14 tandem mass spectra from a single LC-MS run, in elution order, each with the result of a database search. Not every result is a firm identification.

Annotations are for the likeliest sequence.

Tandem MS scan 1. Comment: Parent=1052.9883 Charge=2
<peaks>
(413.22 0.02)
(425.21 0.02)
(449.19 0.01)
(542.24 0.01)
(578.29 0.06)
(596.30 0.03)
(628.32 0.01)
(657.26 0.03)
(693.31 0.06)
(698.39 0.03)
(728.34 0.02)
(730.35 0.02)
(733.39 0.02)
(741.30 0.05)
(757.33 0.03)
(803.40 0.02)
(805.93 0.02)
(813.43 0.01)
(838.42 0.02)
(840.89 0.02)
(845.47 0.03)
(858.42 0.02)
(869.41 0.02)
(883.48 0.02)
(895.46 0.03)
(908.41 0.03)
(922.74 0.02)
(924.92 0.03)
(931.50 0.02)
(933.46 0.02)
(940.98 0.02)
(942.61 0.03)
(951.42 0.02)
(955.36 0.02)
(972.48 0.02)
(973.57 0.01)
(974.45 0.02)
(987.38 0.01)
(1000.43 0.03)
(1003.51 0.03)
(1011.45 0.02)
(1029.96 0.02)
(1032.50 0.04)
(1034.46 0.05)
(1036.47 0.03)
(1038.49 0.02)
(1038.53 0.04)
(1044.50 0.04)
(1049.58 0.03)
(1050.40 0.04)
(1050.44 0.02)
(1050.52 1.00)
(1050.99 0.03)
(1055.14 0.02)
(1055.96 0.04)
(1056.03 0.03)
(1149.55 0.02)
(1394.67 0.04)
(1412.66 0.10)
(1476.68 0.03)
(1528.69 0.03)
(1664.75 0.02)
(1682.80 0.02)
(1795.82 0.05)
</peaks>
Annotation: 425.21 y3, 542.24 y10-NH3^2, 578.29 b5, 693.31 b6, 741.30 y7, 840.89 b16^2, 908.41 b8, 1394.67 y13-H2O, 1412.66 y13, 1664.75 y15, 1795.82 b17
Peptide: GVHFHN[+0.9840]SQPLFVSGGDDYK
Reliability: 0.55
Competing matches: something unlisted, probability 0.45
Observed mass: 2103.962 Da

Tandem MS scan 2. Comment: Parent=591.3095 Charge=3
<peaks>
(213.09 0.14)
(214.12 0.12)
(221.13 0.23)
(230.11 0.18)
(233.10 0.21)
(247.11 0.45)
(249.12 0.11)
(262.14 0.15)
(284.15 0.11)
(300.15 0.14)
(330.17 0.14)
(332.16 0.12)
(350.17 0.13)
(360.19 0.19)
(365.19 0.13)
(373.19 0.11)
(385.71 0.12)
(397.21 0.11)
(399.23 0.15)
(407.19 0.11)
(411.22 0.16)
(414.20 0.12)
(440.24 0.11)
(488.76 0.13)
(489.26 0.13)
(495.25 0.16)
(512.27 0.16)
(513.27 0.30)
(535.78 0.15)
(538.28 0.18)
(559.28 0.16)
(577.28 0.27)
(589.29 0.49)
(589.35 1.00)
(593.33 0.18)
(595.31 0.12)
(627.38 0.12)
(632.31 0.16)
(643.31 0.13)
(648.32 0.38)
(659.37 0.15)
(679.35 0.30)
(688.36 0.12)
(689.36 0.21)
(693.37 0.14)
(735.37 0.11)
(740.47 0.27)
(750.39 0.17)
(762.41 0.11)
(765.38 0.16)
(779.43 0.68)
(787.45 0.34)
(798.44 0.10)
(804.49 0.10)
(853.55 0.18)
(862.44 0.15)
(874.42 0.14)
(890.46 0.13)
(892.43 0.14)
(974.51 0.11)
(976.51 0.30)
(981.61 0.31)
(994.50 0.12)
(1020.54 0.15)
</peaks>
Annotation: 262.14 y2, 365.19 b3, 559.28 y5-H2O, 577.28 y5, 632.31 b13-NH3^2, 648.32 y6, 679.35 b6, 688.36 b14-H2O^2, 750.39 b7, 862.44 y8, 890.46 b9-H2O
Peptide: HNLISNASATIASLDDK isolated at M+2
Reliability: 0.65
Competing matches: something unlisted, probability 0.35
Observed mass: 1770.907 Da (M+2 peak)

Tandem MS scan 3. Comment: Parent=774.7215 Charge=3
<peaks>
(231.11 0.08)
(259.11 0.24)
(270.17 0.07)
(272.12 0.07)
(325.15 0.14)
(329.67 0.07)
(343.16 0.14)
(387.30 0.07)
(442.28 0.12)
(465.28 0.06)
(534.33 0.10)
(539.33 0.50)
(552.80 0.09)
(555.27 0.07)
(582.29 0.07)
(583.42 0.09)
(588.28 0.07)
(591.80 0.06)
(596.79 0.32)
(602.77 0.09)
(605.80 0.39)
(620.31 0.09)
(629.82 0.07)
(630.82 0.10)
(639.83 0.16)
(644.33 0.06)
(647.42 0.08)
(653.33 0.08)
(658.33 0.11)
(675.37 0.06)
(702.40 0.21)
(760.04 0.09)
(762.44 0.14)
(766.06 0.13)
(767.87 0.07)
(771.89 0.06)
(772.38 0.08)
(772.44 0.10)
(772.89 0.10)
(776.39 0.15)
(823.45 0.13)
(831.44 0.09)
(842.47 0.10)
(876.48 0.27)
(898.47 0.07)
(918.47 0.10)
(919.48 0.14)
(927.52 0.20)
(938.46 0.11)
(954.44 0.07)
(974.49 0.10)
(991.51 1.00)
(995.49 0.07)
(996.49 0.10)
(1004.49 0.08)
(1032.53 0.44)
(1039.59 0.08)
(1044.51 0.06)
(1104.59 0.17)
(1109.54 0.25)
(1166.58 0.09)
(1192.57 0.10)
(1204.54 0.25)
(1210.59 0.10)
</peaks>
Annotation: 231.11 a2, 259.11 b2, 270.17 y5^2, 442.28 y4, 539.33 y5, 620.31 b11-H2O^2, 702.40 y6, 831.44 y7, 918.47 y8, 1032.53 y18^2, 1166.58 y10
Peptide: [+26.0157]-MTPTKPM[+15.9949]VVETFSEYPPLGR
Reliability: 0.40
Competing matches: something unlisted, probability 0.60
Observed mass: 2321.143 Da

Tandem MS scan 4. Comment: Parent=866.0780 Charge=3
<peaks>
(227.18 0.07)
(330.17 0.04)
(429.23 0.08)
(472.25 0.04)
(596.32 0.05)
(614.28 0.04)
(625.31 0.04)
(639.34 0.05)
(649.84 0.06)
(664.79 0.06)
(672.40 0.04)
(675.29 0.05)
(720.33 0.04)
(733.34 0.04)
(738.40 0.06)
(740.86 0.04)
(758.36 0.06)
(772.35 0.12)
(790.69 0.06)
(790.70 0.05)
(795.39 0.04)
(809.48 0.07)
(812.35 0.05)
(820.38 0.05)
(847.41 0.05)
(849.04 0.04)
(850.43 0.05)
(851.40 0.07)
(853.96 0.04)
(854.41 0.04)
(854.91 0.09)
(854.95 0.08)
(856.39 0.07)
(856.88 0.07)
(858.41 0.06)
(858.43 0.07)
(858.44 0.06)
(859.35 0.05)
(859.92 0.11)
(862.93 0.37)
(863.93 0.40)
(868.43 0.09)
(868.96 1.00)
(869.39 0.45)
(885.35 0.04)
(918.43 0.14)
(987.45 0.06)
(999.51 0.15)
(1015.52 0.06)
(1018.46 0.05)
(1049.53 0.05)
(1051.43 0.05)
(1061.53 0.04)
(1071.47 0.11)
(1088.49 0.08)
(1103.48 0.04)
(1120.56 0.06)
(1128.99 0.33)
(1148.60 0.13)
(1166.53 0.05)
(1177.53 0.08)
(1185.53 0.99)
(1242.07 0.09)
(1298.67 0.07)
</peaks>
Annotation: 227.18 b2, 429.23 int. IIDS, 639.34 b6-H2O, 675.29 y5, 772.35 y6, 790.69 y20^3, 847.41 b15-NH3^2, 856.39 y14^2, 987.45 y8, 1071.47 y18^2, 1088.49 y9, 1128.99 y19^2, 1185.53 y20^2, 1242.07 y21^2
Peptide: IIIDSN[+0.9840]NNPEHFLTTNPYYDSK
Reliability: 0.40
Competing matches: IIIDSNN[+0.9840]NPEHFLTTNPYYDSK, probability 0.25; IIIDSNNN[+0.9840]PEHFLTTNPYYDSK, probability 0.25; something unlisted, probability 0.10
Observed mass: 2595.212 Da

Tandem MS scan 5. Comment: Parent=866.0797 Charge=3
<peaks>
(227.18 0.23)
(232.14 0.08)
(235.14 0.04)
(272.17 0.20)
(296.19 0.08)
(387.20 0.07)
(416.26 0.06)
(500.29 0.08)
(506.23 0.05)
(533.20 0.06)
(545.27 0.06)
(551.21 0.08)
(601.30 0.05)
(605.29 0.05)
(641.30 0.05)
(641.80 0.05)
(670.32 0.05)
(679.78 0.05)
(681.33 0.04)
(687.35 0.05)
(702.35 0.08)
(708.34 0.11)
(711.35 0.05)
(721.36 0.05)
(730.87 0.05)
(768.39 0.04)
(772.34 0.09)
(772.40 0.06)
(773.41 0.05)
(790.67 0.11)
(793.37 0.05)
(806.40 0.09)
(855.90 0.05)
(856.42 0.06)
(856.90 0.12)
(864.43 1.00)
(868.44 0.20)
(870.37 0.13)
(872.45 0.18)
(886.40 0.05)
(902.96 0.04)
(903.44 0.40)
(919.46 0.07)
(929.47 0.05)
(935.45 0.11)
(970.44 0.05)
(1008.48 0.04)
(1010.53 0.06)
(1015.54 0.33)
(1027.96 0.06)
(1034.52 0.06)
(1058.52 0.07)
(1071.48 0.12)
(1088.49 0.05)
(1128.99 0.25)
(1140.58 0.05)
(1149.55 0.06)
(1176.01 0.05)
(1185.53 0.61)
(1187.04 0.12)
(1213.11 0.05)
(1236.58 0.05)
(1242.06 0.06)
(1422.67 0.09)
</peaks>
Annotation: 227.18 b2, 601.30 y10^2, 772.34 y6, 886.40 y7, 970.44 y16^2, 1027.96 y17^2, 1071.48 y18^2, 1088.49 y9, 1128.99 y19^2, 1185.53 y20^2, 1242.06 y21^2
Peptide: IIIDSN[+0.9840]NNPEHFLTTNPYYDSK
Reliability: 0.55
Competing matches: IIIDSNN[+0.9840]NPEHFLTTNPYYDSK, probability 0.10; IIIDSNNN[+0.9840]PEHFLTTNPYYDSK, probability 0.05; something unlisted, probability 0.30
Observed mass: 2595.217 Da

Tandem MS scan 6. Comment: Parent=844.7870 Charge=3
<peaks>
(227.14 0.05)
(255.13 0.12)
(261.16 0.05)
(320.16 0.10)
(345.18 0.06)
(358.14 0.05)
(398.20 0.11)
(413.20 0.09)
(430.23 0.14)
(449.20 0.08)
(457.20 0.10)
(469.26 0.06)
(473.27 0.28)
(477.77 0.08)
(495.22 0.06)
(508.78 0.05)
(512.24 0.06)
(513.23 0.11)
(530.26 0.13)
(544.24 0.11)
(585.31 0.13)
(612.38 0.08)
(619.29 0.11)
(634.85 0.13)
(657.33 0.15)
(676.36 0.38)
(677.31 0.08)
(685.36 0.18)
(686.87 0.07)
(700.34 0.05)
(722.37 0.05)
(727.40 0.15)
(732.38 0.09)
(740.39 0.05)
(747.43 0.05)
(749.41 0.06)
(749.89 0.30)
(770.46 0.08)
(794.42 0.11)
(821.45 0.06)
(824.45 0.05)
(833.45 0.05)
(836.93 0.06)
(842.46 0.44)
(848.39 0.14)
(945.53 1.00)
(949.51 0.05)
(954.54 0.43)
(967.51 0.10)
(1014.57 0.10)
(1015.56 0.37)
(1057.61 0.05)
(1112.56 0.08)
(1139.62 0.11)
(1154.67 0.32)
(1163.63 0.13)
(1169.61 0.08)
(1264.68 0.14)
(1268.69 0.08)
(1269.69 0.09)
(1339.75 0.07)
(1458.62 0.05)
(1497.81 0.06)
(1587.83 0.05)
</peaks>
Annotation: 227.14 a2, 255.13 b2, 320.16 int. TFA, 413.20 b4, 473.27 y9^2, 508.78 y10^2, 544.24 b5, 585.31 b11^2, 634.85 b12^2, 657.33 b6, 676.36 b13-H2O^2, 685.36 b13^2, 747.43 y7, 749.89 b14-H2O^2, 794.42 b15^2, 945.53 y9, 1139.62 y22^2, 1163.63 y11, 1169.61 b11, 1264.68 y12, 1268.69 b12, 1269.69 b12 13C, 1587.83 b15
Peptide: [+26.0157]-VETGMIKPGMVVTFAPTGLTTEVK
Reliability: 0.35
Competing matches: something unlisted, probability 0.65
Observed mass: 2531.339 Da

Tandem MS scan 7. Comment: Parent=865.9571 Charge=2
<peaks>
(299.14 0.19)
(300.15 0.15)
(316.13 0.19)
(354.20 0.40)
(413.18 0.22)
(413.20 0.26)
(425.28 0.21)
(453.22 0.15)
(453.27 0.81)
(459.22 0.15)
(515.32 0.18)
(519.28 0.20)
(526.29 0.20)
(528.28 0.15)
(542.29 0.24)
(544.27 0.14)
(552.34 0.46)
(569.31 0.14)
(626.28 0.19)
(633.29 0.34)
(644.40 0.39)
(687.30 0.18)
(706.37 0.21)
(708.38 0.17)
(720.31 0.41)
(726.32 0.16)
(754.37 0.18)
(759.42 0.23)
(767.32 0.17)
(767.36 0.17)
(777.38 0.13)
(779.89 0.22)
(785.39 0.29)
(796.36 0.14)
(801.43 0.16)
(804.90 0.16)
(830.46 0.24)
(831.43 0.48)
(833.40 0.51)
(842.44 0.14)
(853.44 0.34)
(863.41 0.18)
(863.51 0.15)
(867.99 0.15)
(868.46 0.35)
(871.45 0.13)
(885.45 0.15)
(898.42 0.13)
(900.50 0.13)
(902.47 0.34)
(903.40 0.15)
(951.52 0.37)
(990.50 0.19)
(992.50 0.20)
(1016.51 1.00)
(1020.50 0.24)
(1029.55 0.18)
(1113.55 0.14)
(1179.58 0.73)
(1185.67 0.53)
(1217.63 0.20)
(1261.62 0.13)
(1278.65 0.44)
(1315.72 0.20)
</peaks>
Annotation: 316.13 int. SNN, 354.20 b3, 425.28 a4, 453.27 b4, 552.34 b5, 831.43 y7, 885.45 y8-NH3, 902.47 y8, 1016.51 y9, 1179.58 y10, 1261.62 y11-NH3, 1278.65 y11
Peptide: [+26.0157]-VLDVVYNASNNELVR
Reliability: 0.40
Competing matches: something unlisted, probability 0.60
Observed mass: 1729.900 Da

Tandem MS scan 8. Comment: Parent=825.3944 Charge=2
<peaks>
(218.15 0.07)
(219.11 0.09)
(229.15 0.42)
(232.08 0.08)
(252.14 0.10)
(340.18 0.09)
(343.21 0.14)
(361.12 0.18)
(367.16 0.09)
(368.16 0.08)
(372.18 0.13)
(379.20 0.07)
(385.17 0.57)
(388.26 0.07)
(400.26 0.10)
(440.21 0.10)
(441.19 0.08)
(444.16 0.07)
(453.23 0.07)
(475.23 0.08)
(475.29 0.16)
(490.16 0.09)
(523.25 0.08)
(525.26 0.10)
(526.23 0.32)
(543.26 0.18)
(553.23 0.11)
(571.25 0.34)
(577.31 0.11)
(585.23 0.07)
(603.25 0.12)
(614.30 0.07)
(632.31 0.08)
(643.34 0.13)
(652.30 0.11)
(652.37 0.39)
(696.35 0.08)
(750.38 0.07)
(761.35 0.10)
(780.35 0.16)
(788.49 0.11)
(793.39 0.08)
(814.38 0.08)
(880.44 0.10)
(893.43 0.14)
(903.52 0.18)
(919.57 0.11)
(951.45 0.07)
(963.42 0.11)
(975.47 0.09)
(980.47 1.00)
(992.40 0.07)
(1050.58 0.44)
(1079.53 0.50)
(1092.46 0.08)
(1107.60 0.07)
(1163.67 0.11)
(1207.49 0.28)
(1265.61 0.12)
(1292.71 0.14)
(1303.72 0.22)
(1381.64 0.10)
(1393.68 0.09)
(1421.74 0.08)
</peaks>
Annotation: 252.14 b2-H2O, 367.16 b3-H2O, 385.17 b3, 523.25 y4, 543.26 a4, 553.23 b4-H2O, 571.25 b4, 652.30 y5, 780.35 y6, 893.43 y7, 980.47 y8, 1079.53 y9, 1265.61 y10
Peptide: [+42.0106]-INDWVSLQENFDK
Reliability: 0.85
Competing matches: something unlisted, probability 0.15
Error: +0.6 ppm
Observed mass: 1648.774 Da

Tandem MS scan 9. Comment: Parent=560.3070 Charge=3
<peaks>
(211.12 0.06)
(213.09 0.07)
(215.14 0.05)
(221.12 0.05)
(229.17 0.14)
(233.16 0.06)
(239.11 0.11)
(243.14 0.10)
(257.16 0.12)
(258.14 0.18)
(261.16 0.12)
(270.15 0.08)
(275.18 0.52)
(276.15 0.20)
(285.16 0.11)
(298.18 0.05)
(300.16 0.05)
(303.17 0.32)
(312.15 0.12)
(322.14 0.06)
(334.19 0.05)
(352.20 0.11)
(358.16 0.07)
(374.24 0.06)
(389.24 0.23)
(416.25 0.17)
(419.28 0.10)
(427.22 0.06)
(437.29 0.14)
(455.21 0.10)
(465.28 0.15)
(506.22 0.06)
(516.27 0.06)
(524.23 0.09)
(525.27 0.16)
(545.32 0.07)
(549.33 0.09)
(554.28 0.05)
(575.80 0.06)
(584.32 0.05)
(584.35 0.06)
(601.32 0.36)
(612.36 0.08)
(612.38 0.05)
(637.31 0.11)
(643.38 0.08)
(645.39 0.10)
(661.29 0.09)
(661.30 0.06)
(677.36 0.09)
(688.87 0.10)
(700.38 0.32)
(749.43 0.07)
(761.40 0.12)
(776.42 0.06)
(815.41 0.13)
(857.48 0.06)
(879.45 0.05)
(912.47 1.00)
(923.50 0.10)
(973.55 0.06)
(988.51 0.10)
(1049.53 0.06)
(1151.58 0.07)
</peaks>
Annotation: 213.09 int. PD, 215.14 int. LT, 233.16 int. FL-CO, 239.11 int. TH, 258.14 y2-H2O, 261.16 int. FL, 275.18 a2, 276.15 y2, 285.16 b2-H2O, 303.17 b2, 312.15 int. PDV, 334.19 int. LTH-H2O, 352.20 int. LTH, 358.16 int. DIE, 374.24 int. FLL, 389.24 y3, 416.25 b3, 455.21 int. PDIE, 465.28 int. LLTH, 524.23 int. PDVPD, 525.27 y9^2, 575.80 y10^2, 601.32 y5, 612.38 b5-H2O, 637.31 int. PDVPDI, 688.87 y12^2, 700.38 y6, 749.43 b6-H2O, 815.41 y7, 912.47 y8, 1049.53 y9
Peptide: [+42.0106]-LFLLTHPDVPDIEK
Reliability: 0.85
Competing matches: something unlisted, probability 0.15
Error: +0.8 ppm
Observed mass: 1677.899 Da

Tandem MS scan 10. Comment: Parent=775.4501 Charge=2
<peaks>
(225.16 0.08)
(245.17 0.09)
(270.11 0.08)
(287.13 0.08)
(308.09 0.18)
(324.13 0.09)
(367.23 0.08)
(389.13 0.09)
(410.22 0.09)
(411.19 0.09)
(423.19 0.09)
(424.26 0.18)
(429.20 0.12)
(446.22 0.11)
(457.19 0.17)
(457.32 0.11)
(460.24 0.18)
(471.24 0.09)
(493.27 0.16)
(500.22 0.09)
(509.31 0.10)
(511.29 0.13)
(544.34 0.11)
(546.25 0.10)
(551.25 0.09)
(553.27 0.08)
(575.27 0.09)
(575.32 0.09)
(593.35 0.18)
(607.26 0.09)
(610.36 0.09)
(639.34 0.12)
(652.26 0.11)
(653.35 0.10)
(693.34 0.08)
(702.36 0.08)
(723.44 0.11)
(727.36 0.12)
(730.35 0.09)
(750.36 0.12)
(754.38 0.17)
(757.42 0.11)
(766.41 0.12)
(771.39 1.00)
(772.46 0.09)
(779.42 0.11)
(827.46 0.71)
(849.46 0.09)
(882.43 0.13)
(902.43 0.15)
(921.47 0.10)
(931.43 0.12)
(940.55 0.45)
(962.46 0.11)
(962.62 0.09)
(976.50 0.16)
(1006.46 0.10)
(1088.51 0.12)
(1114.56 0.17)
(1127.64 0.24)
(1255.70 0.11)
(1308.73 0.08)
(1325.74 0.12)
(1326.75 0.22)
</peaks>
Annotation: 225.16 b2, 424.26 b4, 493.27 b5-H2O, 509.31 int. PGILQ, 511.29 b5, 610.36 b6, 723.44 b7, 827.46 y8, 940.55 y9, 1308.73 y13-NH3, 1325.74 y13
Peptide: [+26.0157]-VVAQSVLPGILQGDK
Reliability: 0.35
Competing matches: something unlisted, probability 0.65
Observed mass: 1548.886 Da

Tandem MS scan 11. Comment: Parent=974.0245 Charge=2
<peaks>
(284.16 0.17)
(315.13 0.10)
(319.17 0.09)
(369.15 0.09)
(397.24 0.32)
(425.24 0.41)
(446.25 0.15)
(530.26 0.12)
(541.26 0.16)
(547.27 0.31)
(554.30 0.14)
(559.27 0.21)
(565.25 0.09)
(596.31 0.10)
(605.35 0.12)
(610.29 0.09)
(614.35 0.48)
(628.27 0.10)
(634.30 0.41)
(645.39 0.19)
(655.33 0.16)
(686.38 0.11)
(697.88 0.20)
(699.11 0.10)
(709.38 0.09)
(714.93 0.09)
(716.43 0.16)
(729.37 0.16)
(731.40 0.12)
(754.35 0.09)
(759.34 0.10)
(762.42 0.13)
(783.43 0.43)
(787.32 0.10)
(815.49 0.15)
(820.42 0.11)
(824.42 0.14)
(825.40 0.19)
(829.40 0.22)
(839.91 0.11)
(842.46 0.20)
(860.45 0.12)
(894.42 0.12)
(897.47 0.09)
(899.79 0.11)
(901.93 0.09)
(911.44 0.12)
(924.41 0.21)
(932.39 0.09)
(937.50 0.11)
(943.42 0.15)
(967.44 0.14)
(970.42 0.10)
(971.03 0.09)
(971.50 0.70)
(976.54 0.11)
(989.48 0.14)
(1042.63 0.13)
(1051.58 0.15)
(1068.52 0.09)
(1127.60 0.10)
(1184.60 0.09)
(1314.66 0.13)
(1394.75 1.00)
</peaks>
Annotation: 596.31 b5, 686.38 y6, 709.38 b6, 783.43 y7, 824.42 b7, 897.47 y8, 937.50 b8
Peptide: [+26.0157]-VLQNDIDLLNPPAELEK
Reliability: 0.40
Competing matches: something unlisted, probability 0.60
Observed mass: 1946.034 Da

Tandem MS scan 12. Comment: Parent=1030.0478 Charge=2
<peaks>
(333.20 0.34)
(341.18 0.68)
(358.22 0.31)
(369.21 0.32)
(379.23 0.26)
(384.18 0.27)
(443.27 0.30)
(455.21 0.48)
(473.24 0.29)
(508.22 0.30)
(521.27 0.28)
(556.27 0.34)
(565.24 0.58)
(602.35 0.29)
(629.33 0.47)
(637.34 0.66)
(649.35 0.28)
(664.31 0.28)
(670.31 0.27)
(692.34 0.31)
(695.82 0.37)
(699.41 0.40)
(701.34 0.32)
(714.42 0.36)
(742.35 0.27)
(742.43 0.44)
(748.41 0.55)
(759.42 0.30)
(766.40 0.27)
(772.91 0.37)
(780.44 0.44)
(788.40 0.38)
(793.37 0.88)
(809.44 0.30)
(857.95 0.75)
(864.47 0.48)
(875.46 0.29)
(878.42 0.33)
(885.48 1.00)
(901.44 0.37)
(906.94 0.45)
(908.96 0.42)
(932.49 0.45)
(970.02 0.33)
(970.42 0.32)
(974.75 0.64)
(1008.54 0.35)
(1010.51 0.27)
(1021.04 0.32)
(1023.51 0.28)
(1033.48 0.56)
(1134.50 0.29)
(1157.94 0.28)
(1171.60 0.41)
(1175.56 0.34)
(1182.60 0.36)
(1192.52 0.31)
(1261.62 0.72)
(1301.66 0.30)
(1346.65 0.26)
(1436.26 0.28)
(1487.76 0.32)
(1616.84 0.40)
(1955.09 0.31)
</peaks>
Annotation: 443.27 b4, 629.33 b6, 748.41 y7, 885.48 y8, 1021.04 parent-H2O^2, 1616.84 y15
Peptide: [+26.0157]-FGIVEGLMTTVHSITATQK
Reliability: 0.40
Competing matches: something unlisted, probability 0.60
Observed mass: 2058.081 Da

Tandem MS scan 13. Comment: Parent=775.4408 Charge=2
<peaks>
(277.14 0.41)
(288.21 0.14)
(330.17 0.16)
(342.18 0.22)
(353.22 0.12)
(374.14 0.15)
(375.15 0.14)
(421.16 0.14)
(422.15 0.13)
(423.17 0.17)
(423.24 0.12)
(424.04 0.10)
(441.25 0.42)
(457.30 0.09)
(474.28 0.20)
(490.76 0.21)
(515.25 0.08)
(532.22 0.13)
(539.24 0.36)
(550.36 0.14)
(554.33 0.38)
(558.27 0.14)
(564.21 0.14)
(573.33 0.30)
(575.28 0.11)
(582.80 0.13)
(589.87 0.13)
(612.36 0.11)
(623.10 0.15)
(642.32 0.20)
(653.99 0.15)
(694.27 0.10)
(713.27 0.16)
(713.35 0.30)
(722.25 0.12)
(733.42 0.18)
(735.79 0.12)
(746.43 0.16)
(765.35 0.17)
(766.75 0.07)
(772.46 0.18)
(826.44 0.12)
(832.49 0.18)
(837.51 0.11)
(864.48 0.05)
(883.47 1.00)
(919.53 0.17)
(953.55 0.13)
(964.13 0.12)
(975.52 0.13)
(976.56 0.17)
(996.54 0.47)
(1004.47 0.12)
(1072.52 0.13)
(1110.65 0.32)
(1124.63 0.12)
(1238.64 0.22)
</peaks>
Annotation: 342.18 b2, 423.24 b3-H2O, 441.25 b3, 554.33 b4, 642.32 y6, 713.35 y7, 826.44 y8, 837.51 b7, 883.47 y9, 996.54 y10
Peptide: [+42.0106]-WLVLIGIAPGSPER
Reliability: 0.90
Error: +0.4 ppm
Observed mass: 1548.867 Da

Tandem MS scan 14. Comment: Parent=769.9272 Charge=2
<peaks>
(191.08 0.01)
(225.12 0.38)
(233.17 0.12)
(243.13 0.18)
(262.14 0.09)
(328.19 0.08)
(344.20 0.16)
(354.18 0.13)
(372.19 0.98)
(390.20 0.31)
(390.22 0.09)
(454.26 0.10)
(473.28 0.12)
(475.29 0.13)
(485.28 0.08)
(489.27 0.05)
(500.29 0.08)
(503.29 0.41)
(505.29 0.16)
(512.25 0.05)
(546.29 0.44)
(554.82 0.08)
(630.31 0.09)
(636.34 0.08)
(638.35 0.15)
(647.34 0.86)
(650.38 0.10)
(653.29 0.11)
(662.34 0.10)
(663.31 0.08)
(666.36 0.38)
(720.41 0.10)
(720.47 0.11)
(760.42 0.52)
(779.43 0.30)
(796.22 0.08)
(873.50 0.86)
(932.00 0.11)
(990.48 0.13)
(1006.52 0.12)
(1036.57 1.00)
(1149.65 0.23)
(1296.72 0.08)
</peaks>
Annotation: 225.12 b2-H2O, 243.13 b2, 262.14 y2, 372.19 b3-H2O, 390.20 b3, 475.29 a4, 485.28 b4-H2O, 489.27 y4, 503.29 b4, 546.29 y5, 630.31 y6-NH3, 638.35 a5, 647.34 y6, 666.36 b5, 760.42 y7, 779.43 b6, 873.50 y8, 1036.57 y9, 1149.65 y10, 1296.72 y11
Peptide: [+42.0106]-LSFLYLITGNLDK
Reliability: 0.90
Error: +0.4 ppm
Observed mass: 1537.840 Da

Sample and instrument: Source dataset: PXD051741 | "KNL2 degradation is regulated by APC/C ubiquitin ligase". Sample source (organism): Arabidopsis thaliana. GS-tagged KNL2 was affinity-purified on IgG magnetic beads from PSB-D cell extracts, separated by SDS-PAGE, and the gel lanes were sliced and digested in-gel with trypsin. Peptides were run on a C18 nanoLC coupled to a maXis plus UHR-QTOF with DDA and CID. Experimental condition: extract: IgG bead affinity purification, in-gel tryptic digest. The peptides result from digestion with trypsin. Run on maXis.